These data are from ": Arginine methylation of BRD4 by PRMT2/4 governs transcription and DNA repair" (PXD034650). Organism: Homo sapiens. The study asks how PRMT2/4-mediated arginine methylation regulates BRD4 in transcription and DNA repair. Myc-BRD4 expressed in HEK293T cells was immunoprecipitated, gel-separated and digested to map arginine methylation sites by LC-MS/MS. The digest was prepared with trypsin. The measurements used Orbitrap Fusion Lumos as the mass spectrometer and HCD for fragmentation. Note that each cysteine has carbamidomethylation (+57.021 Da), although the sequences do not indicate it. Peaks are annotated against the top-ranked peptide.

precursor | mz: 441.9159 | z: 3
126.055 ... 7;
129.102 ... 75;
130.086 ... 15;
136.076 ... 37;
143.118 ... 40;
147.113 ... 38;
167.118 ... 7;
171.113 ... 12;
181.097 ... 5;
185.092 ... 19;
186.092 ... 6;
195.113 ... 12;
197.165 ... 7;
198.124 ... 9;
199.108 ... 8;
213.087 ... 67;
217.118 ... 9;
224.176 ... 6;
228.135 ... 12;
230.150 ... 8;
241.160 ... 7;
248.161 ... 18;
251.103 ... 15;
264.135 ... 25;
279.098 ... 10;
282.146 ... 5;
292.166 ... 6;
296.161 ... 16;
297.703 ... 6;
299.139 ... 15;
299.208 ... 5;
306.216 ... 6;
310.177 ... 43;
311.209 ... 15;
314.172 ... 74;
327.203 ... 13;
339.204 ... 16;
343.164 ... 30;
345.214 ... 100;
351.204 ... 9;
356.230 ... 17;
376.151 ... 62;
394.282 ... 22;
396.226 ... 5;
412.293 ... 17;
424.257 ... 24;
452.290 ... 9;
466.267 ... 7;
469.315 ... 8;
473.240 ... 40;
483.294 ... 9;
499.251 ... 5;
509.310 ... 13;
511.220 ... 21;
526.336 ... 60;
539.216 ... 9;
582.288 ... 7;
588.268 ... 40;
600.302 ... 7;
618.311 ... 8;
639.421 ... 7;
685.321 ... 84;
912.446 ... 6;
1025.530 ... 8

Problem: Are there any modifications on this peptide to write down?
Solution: No, there is none to report.

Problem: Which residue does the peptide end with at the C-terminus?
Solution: It is lysine (K).

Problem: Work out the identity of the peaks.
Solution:
147.11	y1
310.18	y2
473.24	y3
588.27	y4
685.32	y5
343.16	y5^2
912.45	y7
1025.53	y8
171.11	b2
299.21	b3
412.29	b4
526.34	b5
639.42	b6
129.10	y1-H2O
130.09	y1-NH3
292.17	y2-H2O
394.28	b4-H2O
509.31	b5-NH3
311.21	b6-H2O^2
143.12	a2
185.09	internal-PD-CO
213.09	internal-PD
228.14	internal-LN
251.10	internal-DY-CO
279.10	internal-DY
356.23	internal-KLN
376.15	internal-PDY
469.32	internal-KLNL
539.22	internal-PDYY
136.08	immonium Y

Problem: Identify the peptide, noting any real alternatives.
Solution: AVKLNLPDYYK (confidence 0.99)

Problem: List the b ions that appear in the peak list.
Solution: b2, b3, b4, b5 and b6.

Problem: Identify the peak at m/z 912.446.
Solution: It is y7 at m/z 912.446: the last 7 residues (NLPDYYK), charge 1+.